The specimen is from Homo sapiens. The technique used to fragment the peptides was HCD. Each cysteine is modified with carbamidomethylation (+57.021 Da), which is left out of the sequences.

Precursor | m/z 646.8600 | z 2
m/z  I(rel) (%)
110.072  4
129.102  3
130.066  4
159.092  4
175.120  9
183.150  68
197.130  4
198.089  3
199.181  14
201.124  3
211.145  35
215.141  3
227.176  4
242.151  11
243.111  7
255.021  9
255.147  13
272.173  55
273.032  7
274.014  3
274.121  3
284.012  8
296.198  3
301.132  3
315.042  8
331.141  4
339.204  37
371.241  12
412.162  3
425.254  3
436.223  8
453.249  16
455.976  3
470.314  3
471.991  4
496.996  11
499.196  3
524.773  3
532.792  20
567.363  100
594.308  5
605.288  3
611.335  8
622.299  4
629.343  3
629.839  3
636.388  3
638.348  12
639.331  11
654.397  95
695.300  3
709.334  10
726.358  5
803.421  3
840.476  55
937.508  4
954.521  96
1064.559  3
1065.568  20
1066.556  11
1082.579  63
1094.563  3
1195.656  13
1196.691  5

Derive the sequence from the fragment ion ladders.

Since the precursor at m/z 646.8600 has charge 2+, its neutral mass is 1291.705 Da.

Reading the y ions from the C-terminus, with water plus a proton (19.018) as the start:
y1 175.120: +156.102 = R
y2 272.173: +97.053 = P
y3 371.241: +99.068 = V
y4 470.314: +99.073 = V
y5 567.363: +97.049 = P
y6 654.397: +87.034 = S
y7 840.476: +186.079 = W
y8 954.521: +114.045 = N
y9 1082.579: +128.058 = Q
y10 1195.656: +113.077 = L/I
Remaining mass between the last y ion and MH+: 97.06 = P

From the N-terminus, the b series, with one proton (1.007) as its origin:
b2 211.145: +210.138 = maybe L/I + P; order not shown
b3 339.204: +128.059 = Q
b4 453.249: +114.045 = N
b5 639.331: +186.082 = W
b6 726.358: +87.027 = S

Peptide: PLQNWSPVVPR | calculated mass: 1291.704 Da. The ladders do not distinguish L from I.

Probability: 0.99
Fragment ions:
159.09,imm W
175.12,y1
183.15,a2
197.13,internal PV
211.15,b2
242.15,internal LQ
243.11,internal QN
255.15,y2-NH3
272.17,y2
274.12,internal WS
296.20,internal PVV
301.13,internal NW
339.20,b3
371.24,y3
425.25,a4
436.22,b4-NH3
453.25,b4
470.31,y4
532.79,y9-H2O(2+)
567.36,y5
611.34,a5
622.30,b5-NH3
636.39,y6-H2O
638.35,parent-NH3(2+)
639.33,b5
654.40,y6
709.33,b6-NH3
726.36,b6
840.48,y7
954.52,y8
1064.56,y9-H2O
1082.58,y9
1195.66,y10